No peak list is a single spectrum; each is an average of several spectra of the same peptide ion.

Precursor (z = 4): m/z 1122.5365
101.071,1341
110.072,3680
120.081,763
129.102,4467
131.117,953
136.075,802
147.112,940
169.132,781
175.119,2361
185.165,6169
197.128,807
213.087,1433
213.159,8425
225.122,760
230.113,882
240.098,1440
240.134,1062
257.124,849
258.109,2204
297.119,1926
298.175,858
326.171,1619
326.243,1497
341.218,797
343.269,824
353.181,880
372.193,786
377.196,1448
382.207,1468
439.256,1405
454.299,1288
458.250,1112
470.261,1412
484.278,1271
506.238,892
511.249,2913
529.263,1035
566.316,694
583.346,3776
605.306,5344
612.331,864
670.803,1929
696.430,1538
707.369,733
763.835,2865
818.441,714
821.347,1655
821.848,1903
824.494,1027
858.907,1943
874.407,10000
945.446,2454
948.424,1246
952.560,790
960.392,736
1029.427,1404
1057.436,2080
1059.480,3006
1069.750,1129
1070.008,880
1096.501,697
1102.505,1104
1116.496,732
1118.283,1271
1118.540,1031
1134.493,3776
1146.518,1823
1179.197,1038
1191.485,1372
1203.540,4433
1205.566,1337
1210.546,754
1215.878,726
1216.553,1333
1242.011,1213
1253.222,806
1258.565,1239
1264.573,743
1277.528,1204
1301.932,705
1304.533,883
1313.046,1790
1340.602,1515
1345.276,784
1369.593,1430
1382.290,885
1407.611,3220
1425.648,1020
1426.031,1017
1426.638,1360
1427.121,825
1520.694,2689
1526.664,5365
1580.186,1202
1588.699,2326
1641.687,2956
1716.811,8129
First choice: LVIQELQQ[+0.9840]TEKPDIIIAATHMGHYDN[+0.9840]GEHGSNAPGDVEMAR, probable, 85% or LVIQELQ[+0.9840]QTEKPDIIIAATHMGHYDN[+0.9840]GEHGSNAPGDVEMAR, unlikely, 10%
The site of the modification is ambiguous.
Explained intensity: 63%
Bonds covered: 26 of 40
From protein: Protein UshA (ushA, P07024)
Taxon: Escherichia coli
Residues the ladder does not order: L1-V2, Q8-K11, P12-I15, H20-M21, G22-H23, Y24-D25, G27-E28, P34-D36, M39-A40
Identified fragments, taking the likeliest candidate: 874.407 -> y8; 213.159 -> b2; 185.165 -> a2; 1526.664 -> y15; 605.306 -> y5; 1203.540 -> y12; 583.346 -> b5; 110.072 -> immonium H; 1059.480 -> y10; 1641.687 -> y16; 763.835 -> y15^2; 945.446 -> y9; 175.119 -> y1; 1588.699 -> y30^2; 258.109 -> int(QE); 1057.436 -> y20^2; 670.803 -> y13^2; 821.848 -> y16^2+i; 1146.518 -> y11; 1313.046 -> y25^2; 821.347 -> y16^2; 326.171 -> int(PDI); 696.430 -> b6; 1340.602 -> y13; 326.243 -> b3; 377.196 -> y3; 240.098 -> int(QE-H2O); 213.087 -> int(PD); 1369.593 -> y26^2; 470.261 -> int(VIQE); 439.256 -> int(PDII); 1191.485 -> y22^2; 101.071 -> immonium Q; 454.299 -> b4; 484.278 -> int(IQEL); 1118.283 -> p-NH3^4; 1242.011 -> y23^2; 1277.528 -> y24^2; 1580.186 -> y30-NH3^2; 1118.540 -> p-NH3^4+i; 824.494 -> b7; 1425.648 -> y39^3; 506.238 -> y4; 1304.533 -> y25-NH3^2; 230.113 -> int(QE-CO); 136.075 -> immonium Y; 341.218 -> int(VIQ); 1345.276 -> y37^3; 1264.573 -> y35^3; 960.392 -> y18^2; 566.316 -> b5-NH3

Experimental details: The sample was sourced from Escherichia coli. Spectra were acquired by HCD fragmentation.